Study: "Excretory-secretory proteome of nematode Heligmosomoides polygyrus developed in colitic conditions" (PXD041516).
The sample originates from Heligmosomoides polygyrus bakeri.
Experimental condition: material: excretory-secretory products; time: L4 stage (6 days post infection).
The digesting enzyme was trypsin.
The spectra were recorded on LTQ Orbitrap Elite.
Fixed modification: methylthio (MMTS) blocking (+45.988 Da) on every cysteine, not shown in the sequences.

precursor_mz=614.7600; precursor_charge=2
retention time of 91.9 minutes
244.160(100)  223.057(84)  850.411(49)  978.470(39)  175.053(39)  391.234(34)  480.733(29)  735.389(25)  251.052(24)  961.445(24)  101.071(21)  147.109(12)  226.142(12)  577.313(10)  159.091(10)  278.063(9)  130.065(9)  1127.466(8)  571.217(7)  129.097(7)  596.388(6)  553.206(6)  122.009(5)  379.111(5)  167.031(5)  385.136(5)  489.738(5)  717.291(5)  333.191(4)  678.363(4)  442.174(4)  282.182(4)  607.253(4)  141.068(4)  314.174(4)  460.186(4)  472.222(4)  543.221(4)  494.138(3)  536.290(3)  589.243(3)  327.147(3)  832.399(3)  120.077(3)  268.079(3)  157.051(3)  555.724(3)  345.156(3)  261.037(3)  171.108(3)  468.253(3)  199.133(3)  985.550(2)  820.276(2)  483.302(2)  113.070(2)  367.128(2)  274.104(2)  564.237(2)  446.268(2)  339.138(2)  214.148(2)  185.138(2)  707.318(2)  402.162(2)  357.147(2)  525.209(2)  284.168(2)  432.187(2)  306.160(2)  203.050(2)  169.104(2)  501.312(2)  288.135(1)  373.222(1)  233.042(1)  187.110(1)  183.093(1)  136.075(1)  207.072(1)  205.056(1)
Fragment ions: 101.071 is imm(Q), 159.091 is imm(W), 223.057 is a2, 233.042 is b2-H2O, 251.052 is b2, 274.104 is internal-DGT, 278.063 is internal-CQ, 288.135 is internal-TW, 327.147 is internal-GTW-H2O, 345.156 is internal-GTW, 373.222 is y3-H2O, 379.111 is b3, 391.234 is y3, 402.162 is internal-QDGT, 460.186 is internal-DGTW, 480.733 is y8-H2O²⁺, 489.738 is y8²⁺, 494.138 is b4, 555.724 is y9-NH3²⁺, 564.237 is y9²⁺, 577.313 is y4, 678.363 is y5, 735.389 is y6, 820.276 is b7-H2O, 832.399 is y7-H2O, 850.411 is y7, 961.445 is y8-NH3, 978.470 is y8, 1127.466 is y9
Leading candidate: TCQDGTWFPK [0.99]
Calculated monoisotopic mass: 1227.5053 Da
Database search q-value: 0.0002
Protein's organism: Heligmosomoides polygyrus
Neutral mass: 1227.505 Da
Termini: one end was not made by the enzyme